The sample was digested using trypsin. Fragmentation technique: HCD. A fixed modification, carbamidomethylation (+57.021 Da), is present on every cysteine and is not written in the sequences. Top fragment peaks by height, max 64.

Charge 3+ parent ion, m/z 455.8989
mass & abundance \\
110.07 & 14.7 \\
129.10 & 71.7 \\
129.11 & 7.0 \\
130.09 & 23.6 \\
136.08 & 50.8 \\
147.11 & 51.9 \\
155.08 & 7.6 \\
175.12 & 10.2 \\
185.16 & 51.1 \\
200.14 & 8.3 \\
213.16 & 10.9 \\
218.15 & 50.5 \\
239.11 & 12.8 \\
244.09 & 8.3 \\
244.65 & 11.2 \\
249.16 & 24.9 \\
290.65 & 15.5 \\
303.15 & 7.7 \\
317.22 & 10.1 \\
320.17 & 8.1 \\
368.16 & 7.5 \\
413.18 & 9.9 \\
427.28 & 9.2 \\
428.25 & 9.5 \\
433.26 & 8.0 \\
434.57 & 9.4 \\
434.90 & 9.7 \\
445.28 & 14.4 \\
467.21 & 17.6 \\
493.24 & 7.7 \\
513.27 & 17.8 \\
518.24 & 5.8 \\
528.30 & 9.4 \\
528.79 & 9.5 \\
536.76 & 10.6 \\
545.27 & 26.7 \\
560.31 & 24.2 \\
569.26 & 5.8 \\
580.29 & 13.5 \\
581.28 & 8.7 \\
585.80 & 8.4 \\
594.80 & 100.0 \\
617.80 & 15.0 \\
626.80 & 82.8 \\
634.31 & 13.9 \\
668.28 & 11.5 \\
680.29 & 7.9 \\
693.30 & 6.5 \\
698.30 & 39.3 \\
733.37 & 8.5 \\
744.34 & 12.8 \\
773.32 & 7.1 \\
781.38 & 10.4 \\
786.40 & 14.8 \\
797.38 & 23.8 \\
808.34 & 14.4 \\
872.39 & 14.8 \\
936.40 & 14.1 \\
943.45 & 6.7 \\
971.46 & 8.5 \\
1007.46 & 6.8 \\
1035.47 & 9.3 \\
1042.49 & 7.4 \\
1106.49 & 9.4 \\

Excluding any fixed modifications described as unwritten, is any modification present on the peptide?
The answer is yes: oxidation on M4.

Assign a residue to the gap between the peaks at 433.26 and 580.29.
Here the gap is 147.03, a match for methionine (M) with oxidation with its residue mass of 147.04.

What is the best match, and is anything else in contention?
- IYRM(ox)PEDQVAK 99%

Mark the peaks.
y1-H2O: 129.10
Imm-R: 129.11
y1-NH3: 130.09
Imm-Y: 136.08
y1: 147.11
y2-H2O: 200.14
y2: 218.15
a2: 249.16
b4^2: 290.65
y3: 317.22
y4-NH3: 428.25
b3: 433.26
precursor-CH4SO^3: 434.57
precursor-CH4SO^3+i: 434.90
y4: 445.28
YRM(ox) internal: 467.21
y9-CH4SO^2: 513.27
y9-NH3^2: 536.76
y9^2: 545.27
y5: 560.31
PEDQV internal: 569.26
b4: 580.29
y10-CH4SO^2: 594.80
y10-H2O^2: 617.80
y10^2: 626.80
y7: 786.40

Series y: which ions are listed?
y1, y2, y3, y4, y5, y7, y9 and y10.

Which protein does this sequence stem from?
Neurofascin (Nfasc, Q810U3, Mus musculus), residues 524 to 534.